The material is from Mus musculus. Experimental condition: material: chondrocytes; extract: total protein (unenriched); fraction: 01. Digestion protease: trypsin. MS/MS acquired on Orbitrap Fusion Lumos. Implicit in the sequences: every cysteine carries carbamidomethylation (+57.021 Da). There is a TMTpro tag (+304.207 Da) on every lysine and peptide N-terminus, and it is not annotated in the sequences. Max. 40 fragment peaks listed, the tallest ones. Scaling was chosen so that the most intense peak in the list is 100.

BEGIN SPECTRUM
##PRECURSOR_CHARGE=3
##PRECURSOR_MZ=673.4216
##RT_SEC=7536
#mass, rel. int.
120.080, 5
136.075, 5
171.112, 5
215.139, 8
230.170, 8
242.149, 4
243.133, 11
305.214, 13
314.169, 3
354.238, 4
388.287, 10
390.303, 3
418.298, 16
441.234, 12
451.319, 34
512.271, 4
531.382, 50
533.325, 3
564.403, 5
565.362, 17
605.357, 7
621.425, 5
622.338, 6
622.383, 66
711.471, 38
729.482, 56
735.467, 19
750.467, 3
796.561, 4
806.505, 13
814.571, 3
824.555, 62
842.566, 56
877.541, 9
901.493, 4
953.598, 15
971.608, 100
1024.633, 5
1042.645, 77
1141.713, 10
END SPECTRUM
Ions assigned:
451.32 y1
565.36 y2
622.38 y3
735.47 y4
806.51 y5
877.54 y6
418.30 b1
531.38 b2
729.48 b4
842.57 b5
971.61 b6
1042.65 b7
1141.71 b8
605.36 y3-NH3
711.47 b4-H2O
824.56 b5-H2O
953.60 b6-H2O
1024.63 b7-H2O
390.30 a1
814.57 a5
171.11 int AV
215.14 int TL
242.15 int AVA
243.13 int LE
314.17 int LEA
441.23 int PTLE
512.27 int PTLEA
305.21 intact tag
Best hit: ILPTLEAVAALGNK
Match confidence: high
Mods: only the fixed ones
Mass error: -0.1 ppm
Bonds covered: 12 of 13
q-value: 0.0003
Protein's organism: Mus musculus
Order not fixed by the main ion series: P3-T4